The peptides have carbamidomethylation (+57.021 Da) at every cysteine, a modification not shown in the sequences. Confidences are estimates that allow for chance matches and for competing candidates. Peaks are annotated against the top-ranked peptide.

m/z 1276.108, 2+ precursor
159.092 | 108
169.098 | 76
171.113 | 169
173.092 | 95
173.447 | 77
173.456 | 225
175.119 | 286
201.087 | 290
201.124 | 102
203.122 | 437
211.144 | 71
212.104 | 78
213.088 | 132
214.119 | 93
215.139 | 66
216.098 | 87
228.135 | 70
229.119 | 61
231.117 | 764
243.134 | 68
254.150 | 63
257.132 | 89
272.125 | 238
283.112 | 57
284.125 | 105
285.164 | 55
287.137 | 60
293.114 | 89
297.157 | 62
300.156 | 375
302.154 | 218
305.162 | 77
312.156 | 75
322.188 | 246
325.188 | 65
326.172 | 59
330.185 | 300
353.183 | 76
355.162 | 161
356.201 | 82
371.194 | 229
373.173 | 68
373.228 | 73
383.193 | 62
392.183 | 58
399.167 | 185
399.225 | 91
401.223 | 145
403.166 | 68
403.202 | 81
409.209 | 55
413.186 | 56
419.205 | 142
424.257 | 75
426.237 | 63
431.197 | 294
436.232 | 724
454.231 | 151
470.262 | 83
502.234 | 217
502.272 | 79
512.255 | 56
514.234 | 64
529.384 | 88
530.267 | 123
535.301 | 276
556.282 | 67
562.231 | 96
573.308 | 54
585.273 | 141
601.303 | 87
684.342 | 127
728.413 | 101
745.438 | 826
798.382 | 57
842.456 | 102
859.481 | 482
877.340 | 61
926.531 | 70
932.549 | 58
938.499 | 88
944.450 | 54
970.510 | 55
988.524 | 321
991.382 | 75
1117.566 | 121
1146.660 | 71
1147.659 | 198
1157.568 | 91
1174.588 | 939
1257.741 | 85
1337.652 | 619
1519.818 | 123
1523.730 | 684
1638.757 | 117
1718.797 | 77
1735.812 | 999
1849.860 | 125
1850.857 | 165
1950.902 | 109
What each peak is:
y1 +R 175.119
y2 +F 322.188
y3 +N 436.232
y4 +V 535.301
y6 +PL 745.438
y7 +N 859.481
y8 +E 988.524
y9 +E 1117.566
y10 +G 1174.588
y11 +Y 1337.652
y12 +W 1523.730
y13 +D 1638.757
y14 +P 1735.812
y15 +N 1849.860
y16 +T 1950.902
b2 +VM 231.117
b3 +V 330.185
b4 +A 401.223
b5 +E 530.267
b6 +A 601.303
y2-NH3 305.162
y3-NH3 419.205
y6-NH3 728.413
y7-NH3 842.456
y8-H2O 970.510
y10-NH3 1157.568
y14-NH3 1718.797
b5-H2O 512.255
b7-H2O 684.342
b8-H2O 798.382
a2 203.122
a4 373.228
a5 502.272
a6 573.308
VA internal 171.113
AT internal 173.092
AE internal 201.087
PL internal 211.144
NP internal 212.104
PD internal 213.088
VN internal 214.119
TN internal 216.098
AEA internal 272.125
ATN internal 287.137
VAE internal 300.156
MVA internal 302.154
NPL internal 325.188
VAEA internal 371.194
AEAT internal 373.173
PDW internal 399.167
NPLV internal 424.257
MVAE internal 431.197
ENPL internal 454.231
PDWY internal 562.231
imm W 159.092
y15 M+1 1850.857
Sequence: VMVAEATNPDWYGEENPLVNFR (90%)
Theoretical neutral mass: 2550.1849 Da
Bonds covered: 19 of 21
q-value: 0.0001
From protein: Lipoprotein (HMPREF0397_1998, D5RFL3)
Organism: Fusobacterium nucleatum
Measured neutral mass: 2550.201 Da

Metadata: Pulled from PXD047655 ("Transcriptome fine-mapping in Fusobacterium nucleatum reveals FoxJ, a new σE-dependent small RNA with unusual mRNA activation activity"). The sample analysed here came from Fusobacterium nucleatum subsp. nucleatum ATCC 23726. Experimental condition: strain: ATCC 23726; material: cells; genome: NZ_CP028109.1. Proteolysis: trypsin. Run on Orbitrap Fusion, fragmented with HCD.